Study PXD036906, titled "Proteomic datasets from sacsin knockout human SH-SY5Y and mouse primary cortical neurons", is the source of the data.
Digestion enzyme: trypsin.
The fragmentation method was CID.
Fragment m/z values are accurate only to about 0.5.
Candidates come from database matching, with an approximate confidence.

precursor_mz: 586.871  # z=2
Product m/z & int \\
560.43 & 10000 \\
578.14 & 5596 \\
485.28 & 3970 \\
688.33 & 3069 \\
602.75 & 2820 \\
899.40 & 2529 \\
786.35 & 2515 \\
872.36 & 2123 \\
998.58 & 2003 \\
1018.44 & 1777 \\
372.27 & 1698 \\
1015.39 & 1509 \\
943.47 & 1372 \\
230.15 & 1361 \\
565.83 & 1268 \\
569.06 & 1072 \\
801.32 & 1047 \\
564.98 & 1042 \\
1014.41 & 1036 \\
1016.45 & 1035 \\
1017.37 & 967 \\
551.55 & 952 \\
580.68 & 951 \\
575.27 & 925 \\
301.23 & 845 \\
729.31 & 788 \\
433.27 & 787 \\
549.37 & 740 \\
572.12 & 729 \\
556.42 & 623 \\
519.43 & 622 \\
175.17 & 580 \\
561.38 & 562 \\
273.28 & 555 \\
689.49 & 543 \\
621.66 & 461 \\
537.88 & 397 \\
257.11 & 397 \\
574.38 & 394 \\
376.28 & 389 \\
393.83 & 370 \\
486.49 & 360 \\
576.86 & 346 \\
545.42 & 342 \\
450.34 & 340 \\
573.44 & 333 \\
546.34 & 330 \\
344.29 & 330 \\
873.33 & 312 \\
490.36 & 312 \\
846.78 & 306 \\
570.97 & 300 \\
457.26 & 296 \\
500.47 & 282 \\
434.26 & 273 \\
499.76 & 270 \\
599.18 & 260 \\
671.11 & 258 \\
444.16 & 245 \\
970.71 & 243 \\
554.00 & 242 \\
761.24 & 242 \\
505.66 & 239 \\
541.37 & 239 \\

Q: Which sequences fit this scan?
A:
- [+229.1629]-AALPFGLVR - 0.99

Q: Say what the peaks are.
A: 175.17 [y1], 257.11 [y2-17], 273.28 [a1], 301.23 [b1], 344.29 [a2], 372.27 [b2], 444.16 [y4], 457.26 [a3], 485.28 [b3], 578.14 [precursor-18^2+], 688.33 [y6], 689.49 [y6 M+1], 729.31 [b5], 786.35 [b6], 801.32 [y7], 872.36 [y8], 873.33 [y8 M+1], 899.40 [b7], 998.58 [b8]